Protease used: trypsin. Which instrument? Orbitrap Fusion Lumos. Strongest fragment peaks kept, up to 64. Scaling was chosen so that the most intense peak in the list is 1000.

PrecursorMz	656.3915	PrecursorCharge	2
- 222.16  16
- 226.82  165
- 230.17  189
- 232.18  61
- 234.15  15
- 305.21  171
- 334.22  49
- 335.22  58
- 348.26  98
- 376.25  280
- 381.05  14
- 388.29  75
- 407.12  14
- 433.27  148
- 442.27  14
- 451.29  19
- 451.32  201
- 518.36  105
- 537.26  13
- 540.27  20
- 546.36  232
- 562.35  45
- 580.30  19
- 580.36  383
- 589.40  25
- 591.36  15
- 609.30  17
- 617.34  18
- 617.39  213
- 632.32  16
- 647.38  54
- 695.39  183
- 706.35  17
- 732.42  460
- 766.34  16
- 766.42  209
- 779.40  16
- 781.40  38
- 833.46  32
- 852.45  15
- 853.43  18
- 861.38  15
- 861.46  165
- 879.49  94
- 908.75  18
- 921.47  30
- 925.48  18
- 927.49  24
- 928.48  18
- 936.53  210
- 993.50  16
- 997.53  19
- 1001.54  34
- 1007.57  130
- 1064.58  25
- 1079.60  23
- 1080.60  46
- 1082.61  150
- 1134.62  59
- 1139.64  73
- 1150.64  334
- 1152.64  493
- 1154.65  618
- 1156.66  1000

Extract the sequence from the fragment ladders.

Precursor m/z 656.3915, charge 2+, neutral mass 1310.768 Da.

y series (read from the C-terminus; start 19.018, water plus a proton):
y1 451.32: +432.30 = K(+304.21)
y2 580.36: +129.04 = E
y3 695.39: +115.03 = D
y4 766.42: +71.03 = A
y6 936.53: +170.11 = a mass that would fit A + V, or G + L/I
Remaining mass between the last y ion and MH+: 375.25 = A with the terminal +304.21

The b ladder begins at 1.007 (a proton) and is read from the N-terminus:
b1 376.25: +375.24 = A with the terminal +304.21
b2 433.27: +57.02 = G
b3 546.36: +113.09 = L/I
b4 617.39: +71.03 = A
b5 732.42: +115.03 = D
b6 861.46: +129.04 = E
Delta (MH+ - H2O - last b): 432.31 = K(+304.21)

Matched peptide: (tmtpro)-AGLADEK(tmtpro). Calculated mass: 1310.769 Da. Note that the steps do not separate L from I.

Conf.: very high, 99%
Interpreted peaks:
305.21 → whole tag
348.26 → a1
376.25 → b1
433.27 → b2
451.32 → y1
518.36 → a3
546.36 → b3
562.35 → y2-H2O
580.36 → y2
589.40 → a4
617.39 → b4
647.38 → precursor-H2O(2+)
695.39 → y3
732.42 → b5
766.42 → y4
833.46 → a6
861.46 → b6
936.53 → y6